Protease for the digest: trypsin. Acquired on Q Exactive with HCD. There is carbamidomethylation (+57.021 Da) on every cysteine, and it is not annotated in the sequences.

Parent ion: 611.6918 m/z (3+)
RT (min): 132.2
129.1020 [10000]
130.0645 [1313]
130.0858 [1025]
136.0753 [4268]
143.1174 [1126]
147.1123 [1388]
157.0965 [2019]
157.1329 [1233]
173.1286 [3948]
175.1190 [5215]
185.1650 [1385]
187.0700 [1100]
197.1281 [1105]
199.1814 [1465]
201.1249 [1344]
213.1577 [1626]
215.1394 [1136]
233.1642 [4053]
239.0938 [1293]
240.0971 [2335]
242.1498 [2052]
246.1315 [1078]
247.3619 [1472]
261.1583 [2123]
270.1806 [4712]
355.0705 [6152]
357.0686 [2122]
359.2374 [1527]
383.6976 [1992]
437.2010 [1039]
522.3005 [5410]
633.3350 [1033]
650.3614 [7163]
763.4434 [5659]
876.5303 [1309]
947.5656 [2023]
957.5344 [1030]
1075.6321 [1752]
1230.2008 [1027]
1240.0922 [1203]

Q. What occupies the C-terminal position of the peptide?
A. R, arginine.

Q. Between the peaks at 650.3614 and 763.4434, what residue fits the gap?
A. The gap equals 113.0820 and corresponds to leucine or isoleucine (L/I), which has a residue mass of 113.0841.

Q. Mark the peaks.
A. 175.12 y1 +R, 359.24 y3 +AL, 522.30 y4 +Y, 650.36 y5 +Q, 763.44 y6 +I, 876.53 y7 +L, 947.57 y8 +A, 1075.63 y9 +Q, 157.10 b2 +GV, 270.18 b3 +L, 957.53 b9, 633.34 y5-17, 129.10 a2, 185.17 internal VL-28, 213.16 internal VL, 233.16 internal FL-28, 242.15 internal IQ, 261.16 internal FL, 136.08 Y immonium

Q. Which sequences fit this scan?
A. GVLVFLEQALIQYALR, 99%

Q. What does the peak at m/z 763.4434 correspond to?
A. The signal at m/z 763.4434 corresponds to y6, namely the last 6 residues (IQYALR), charge 1+.